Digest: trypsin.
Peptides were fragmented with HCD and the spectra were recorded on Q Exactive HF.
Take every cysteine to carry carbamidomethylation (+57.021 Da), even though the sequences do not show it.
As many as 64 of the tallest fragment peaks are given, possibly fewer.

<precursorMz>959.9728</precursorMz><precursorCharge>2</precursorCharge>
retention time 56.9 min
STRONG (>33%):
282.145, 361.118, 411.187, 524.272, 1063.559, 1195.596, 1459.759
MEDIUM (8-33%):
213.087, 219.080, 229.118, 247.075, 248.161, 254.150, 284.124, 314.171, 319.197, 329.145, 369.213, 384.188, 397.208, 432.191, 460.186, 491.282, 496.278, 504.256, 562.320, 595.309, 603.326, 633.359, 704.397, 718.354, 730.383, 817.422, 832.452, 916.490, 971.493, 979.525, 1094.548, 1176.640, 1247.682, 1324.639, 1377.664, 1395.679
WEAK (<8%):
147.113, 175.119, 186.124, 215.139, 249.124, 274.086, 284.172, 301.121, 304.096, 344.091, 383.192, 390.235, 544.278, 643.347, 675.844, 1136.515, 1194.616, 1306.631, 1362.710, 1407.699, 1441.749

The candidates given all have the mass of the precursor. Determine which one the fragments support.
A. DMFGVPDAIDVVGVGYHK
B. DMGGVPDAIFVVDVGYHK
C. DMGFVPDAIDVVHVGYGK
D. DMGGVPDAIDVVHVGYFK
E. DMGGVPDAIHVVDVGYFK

DMGGVPDAIFVVDVGYHK, candidate B. The number of matched b and y ions is 5 for A, 17 for B, 3 for C, 12 for D and 12 for E.

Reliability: 0.99
Ion assignments:
y13: 1459.759
b4: 361.118
y9: 1063.559
a5: 432.191
y13^2+: 730.383
internal-PDA: 284.124
b5: 460.186
y7: 817.422
y5: 603.326
y8: 916.490
y6: 718.354
internal-GVP: 254.150
internal-PDAI: 397.208
y4: 504.256
y10: 1176.640
y11: 1247.682
b2: 247.075
internal-VVD: 314.171
a2: 219.080
internal-PDAIFV: 643.347
b3: 304.096
internal-PDAIF: 544.278
y13-H2O: 1441.749
y2: 284.172
y1: 147.113
internal-VPDA: 383.192
y12: 1362.710